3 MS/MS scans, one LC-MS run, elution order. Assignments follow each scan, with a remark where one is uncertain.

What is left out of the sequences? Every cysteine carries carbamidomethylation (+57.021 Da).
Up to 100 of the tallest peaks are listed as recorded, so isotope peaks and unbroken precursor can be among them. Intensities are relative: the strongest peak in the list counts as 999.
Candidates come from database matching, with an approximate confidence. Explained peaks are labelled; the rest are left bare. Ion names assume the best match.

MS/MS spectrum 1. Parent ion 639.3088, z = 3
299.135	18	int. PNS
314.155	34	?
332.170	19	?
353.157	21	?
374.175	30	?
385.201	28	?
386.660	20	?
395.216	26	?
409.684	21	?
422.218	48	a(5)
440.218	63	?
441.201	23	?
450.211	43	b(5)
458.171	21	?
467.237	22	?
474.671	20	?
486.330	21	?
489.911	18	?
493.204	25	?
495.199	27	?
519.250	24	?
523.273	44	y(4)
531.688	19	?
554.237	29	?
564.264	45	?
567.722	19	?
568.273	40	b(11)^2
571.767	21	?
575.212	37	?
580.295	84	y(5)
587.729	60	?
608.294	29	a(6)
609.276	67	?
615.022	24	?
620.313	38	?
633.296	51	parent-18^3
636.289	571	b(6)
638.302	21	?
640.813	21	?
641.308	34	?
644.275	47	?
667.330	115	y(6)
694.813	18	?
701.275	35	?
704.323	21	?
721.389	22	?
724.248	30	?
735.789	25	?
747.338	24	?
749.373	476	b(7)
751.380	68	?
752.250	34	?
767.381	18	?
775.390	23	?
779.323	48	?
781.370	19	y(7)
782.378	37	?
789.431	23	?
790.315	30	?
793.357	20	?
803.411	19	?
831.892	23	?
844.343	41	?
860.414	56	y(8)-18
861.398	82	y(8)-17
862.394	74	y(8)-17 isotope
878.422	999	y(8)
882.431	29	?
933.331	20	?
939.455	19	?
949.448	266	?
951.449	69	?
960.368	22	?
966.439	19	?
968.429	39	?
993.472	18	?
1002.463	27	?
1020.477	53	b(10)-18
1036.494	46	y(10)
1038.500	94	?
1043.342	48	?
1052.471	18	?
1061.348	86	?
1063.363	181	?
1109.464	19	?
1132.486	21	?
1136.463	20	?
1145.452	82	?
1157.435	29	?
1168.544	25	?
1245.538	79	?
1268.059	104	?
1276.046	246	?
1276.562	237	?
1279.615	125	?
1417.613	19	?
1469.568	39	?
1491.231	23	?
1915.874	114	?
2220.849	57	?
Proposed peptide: HT(-18.01)ASAWLMSAPNSGPHNR (possible, 50%); alternatively HTAS(-18.01)AWLMSAPNSGPHNR (unlikely, 35%)

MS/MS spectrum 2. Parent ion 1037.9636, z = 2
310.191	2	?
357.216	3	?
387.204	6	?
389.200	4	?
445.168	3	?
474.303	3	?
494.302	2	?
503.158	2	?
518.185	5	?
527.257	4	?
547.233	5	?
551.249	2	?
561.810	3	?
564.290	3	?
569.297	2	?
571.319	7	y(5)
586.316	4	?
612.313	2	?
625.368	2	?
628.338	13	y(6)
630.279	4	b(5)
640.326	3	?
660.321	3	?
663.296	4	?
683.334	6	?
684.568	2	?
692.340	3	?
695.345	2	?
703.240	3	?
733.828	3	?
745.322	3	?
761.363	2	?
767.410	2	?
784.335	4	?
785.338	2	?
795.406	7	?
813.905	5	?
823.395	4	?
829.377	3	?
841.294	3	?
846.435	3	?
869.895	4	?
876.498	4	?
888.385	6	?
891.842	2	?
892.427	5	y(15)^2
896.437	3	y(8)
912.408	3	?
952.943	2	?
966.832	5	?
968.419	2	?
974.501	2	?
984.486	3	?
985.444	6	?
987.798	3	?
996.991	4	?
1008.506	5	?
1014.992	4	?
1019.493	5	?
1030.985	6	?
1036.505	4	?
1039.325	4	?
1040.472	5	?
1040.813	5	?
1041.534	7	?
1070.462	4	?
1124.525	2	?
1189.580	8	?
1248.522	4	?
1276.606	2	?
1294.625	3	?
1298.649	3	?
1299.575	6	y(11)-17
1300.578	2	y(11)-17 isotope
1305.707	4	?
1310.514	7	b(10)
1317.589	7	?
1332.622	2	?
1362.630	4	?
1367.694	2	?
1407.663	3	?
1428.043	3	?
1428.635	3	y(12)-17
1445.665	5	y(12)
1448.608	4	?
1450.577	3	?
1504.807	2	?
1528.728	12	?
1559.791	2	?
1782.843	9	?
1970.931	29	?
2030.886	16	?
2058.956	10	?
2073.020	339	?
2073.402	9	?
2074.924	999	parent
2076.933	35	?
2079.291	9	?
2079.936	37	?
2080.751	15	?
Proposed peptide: MCPQLQ(+0.98)QYEMHGPEGLR (unlikely, 20%); alternatively MCPQLQQ(+0.98)YEMHGPEGLR (unlikely, 15%); alternatively MCPQ(+0.98)LQQYEMHGPEGLR (unlikely, 15%); alternatively MCPQLQQYEMHGPEGLR isolated at M+1 (unlikely, 5%)

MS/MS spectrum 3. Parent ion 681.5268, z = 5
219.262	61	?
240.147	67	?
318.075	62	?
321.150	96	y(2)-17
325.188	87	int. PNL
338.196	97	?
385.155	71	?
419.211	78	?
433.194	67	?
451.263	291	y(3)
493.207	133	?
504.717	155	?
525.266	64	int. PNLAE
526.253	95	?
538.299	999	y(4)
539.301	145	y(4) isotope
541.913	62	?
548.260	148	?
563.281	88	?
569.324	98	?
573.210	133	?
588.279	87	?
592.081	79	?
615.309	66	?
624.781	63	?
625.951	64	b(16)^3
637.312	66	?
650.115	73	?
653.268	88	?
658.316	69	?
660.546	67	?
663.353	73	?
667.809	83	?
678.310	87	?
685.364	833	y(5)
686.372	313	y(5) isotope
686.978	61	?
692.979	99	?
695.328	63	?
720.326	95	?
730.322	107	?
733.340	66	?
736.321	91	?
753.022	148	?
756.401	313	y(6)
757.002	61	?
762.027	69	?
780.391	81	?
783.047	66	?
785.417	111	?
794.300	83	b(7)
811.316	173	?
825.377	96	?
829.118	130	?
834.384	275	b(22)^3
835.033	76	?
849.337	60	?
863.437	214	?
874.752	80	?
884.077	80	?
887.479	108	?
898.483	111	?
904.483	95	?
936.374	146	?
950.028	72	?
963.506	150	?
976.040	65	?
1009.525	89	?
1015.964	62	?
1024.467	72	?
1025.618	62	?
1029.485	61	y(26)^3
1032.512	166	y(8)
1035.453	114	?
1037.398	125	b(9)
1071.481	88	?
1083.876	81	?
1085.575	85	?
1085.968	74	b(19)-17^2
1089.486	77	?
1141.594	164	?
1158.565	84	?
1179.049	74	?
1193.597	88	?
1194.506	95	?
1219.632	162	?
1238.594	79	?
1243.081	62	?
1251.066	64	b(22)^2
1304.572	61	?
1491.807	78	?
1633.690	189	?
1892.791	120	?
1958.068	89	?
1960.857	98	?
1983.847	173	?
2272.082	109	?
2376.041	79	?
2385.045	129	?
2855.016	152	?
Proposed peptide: TDTSHHDQDHPTFN(+0.98)KITPNLAEFAFSLYR (possible, 40%); alternatively TDTSHHDQDHPTFNKITPN(+0.98)LAEFAFSLYR (possible, 40%)

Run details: The sample was sourced from Homo sapiens. The study asks which factors drive structural valve deterioration of bioprosthetic heart valves fixed with ethylene glycol diglycidyl ether (EGDE) instead of glutaraldehyde. Proteomes of EGDE-treated bioprosthetic valves explanted because of structural valve deterioration were compared with native aortic valves excised for calcific aortic valve disease. The enzyme used for digestion was trypsin. Instrument used: maXis.